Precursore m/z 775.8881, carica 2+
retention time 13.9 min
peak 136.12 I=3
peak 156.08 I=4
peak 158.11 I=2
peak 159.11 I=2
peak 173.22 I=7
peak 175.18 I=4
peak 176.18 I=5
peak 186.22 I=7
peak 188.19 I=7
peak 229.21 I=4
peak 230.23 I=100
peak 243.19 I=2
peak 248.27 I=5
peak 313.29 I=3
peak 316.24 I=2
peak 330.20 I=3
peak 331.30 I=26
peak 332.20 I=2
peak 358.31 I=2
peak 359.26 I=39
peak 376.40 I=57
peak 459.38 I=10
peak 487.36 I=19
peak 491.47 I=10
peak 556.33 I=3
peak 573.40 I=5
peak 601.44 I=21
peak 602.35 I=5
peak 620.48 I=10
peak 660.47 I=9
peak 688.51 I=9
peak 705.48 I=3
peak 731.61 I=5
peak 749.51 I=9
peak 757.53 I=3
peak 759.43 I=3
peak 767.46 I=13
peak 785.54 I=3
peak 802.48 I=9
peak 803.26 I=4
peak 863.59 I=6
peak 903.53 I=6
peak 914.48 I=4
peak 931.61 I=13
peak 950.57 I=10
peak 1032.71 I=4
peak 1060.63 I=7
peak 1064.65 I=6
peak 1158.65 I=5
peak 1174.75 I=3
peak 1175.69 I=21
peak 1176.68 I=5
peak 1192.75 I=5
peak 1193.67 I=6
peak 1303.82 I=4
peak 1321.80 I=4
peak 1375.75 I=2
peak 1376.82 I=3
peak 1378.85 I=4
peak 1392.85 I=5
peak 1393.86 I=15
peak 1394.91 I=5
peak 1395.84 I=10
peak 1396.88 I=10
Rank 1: (+229.16)-EQNSNEEDK(+229.16) (confidence 99%)
PTMs: a TMT 6/10/11-plex tag on the N-terminus and a TMT 6/10/11-plex tag on K9; Error: -0.6 ppm; Share of listed intensity explained: 55%; Bond coverage: 8 of 8; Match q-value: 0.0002; Species: Homo sapiens; Precursor neutral mass: 1549.762 Da; Stretches of unproven order: none
Fragment matches: 376.40 is y1; 491.47 is y2; 620.48 is y3; 749.51 is y4; 863.59 is y5; 950.57 is y6; 1064.65 is y7; 1192.75 is y8; 359.26 is b1; 487.36 is b2; 601.44 is b3; 688.51 is b4; 802.48 is b5; 931.61 is b6; 1060.63 is b7; 358.31 is y1-H2O; 731.61 is y4-H2O; 1174.75 is y8-H2O; 785.54 is b5-NH3; 914.48 is b6-NH3; 1158.65 is b8-NH3; 331.30 is a1; 459.38 is a2; 573.40 is a3; 660.47 is a4; 903.53 is a6; 1175.69 is b8 or y8-NH3; 602.35 is b3 isotope

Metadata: The sample analysed here came from Homo sapiens. The protein sample was treated with trypsin for digestion. Setup: Orbitrap Fusion, HCD. The fragment scans are low resolution (about ±0.5 m/z).